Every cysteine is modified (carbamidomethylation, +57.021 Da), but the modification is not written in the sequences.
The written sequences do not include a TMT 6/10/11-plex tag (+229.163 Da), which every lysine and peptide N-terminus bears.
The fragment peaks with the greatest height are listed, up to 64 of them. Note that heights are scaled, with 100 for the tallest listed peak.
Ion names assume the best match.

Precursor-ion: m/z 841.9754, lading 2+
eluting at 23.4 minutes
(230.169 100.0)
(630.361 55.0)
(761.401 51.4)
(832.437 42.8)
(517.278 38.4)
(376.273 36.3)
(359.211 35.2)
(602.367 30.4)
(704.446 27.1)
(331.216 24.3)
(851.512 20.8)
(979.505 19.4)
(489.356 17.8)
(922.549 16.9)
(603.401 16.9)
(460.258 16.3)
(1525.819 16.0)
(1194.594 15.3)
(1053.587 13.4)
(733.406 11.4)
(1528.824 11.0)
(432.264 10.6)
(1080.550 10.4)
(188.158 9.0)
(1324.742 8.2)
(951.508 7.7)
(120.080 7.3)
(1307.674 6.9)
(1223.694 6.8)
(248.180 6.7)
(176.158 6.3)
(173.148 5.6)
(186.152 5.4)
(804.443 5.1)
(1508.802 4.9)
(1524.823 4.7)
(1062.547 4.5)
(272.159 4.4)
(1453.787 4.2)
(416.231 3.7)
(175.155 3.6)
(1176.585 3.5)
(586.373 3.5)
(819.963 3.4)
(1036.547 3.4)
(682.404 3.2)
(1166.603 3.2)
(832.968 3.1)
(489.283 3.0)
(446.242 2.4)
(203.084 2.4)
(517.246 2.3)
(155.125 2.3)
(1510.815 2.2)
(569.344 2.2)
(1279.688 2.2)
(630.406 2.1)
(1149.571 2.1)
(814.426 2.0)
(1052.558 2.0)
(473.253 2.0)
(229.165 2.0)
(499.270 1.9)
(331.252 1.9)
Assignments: 376.273: y1 +K; 489.356: y2 +L; 603.401: y3 +N; 704.446: y4 +T; 851.512: y5 +F; 922.549: y6 +A; 1053.587: y7 +M; 1223.694: y9 +GL; 1324.742: y10 +T; 359.211: b1 +E; 460.258: b2 +T; 517.278: b3 +G; 630.361: b4 +L; 761.401: b5 +M; 832.437: b6 +A; 979.505: b7 +F; 1080.550: b8 +T; 1194.594: b9 +N; 1307.674: b10 +L; 586.373: y3-NH3; 499.270: b3-H2O; 814.426: b6-H2O; 1062.547: b8-H2O; 1176.585: b9-H2O; 331.216: a1; 432.264: a2; 489.283: a3; 602.367: a4; 733.406: a5; 804.443: a6; 951.508: a7; 1052.558: a8; 1166.603: a9; 1279.688: a10; 832.968: precursor-H2O²⁺; 203.084: internal MA; 272.159: internal TGL; 120.080: imm(F); 230.169: intact tag
Sequence: ETGLMAFTNLK [99%]
Modified residues: only the fixed ones
Formula: C70[13C]8H129N15[15N]2O21S
Calculated mass: 1681.9479 Da
Mass error: -6.9 ppm
Matched intensity: 86%
Bonds covered: 10 of 10
Measured neutral mass: 1681.936 Da

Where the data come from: Cleaved with trypsin. Method used for fragmentation: HCD.